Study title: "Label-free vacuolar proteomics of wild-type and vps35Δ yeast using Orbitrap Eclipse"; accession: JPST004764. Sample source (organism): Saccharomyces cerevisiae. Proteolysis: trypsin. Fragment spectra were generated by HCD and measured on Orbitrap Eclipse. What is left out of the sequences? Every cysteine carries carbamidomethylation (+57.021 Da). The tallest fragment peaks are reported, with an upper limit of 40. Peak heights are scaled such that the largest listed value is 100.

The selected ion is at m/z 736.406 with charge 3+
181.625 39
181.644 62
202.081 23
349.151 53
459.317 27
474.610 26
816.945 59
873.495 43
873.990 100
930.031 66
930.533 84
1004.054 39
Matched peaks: 816.95 y14(2+), 873.50 y15(2+), 930.03 y16(2+), 202.08 b2, 349.15 b3, 930.53 y16(2+)+i
Best hit: NSFLLNEYLSRPITADLLK
Match confidence: 60%
Other candidates: other, probability 40%
Precursor neutral mass: 2206.196 Da